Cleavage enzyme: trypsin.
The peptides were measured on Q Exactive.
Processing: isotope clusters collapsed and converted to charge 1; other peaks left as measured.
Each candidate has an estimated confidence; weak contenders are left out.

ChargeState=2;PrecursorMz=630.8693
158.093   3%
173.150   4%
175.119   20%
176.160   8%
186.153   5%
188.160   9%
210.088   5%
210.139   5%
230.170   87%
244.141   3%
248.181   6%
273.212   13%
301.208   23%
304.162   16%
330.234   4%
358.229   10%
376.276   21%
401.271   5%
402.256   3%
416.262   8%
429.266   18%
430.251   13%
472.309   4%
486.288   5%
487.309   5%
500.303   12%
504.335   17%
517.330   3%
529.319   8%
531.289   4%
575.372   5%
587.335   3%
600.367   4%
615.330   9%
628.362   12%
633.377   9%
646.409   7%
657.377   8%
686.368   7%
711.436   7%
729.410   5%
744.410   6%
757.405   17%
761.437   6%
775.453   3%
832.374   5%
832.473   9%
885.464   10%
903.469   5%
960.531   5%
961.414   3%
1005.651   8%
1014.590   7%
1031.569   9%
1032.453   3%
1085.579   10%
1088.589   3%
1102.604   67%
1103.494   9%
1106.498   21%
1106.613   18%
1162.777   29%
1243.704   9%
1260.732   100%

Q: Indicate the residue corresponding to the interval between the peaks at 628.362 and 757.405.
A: Delta = 129.043; match: glutamate (E) (residue mass 129.043).

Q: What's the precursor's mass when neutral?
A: It comes to 1259.724 Da, via (m/z − 1.00728) × 2.

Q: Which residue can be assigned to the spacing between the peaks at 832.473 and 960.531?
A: Difference 128.058, in line with glutamine (Q) (residue mass 128.059).

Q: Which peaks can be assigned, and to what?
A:
ion	m/z
y1	376.276
y2	504.335
y3	633.377
y4	761.437
y5	832.473
y6	960.531
b1	301.208
b2	429.266
b3	500.303
b4	628.362
b5	757.405
b6	885.464
y2-NH3	487.309
y4-NH3	744.410
a1	273.212
a2	401.271
a3	472.309
a4	600.367
a5	729.410
precursor	1260.732
tag ion	230.170

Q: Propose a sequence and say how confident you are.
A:
* [+229.1629]-AQAQEQK[+229.1629]	confident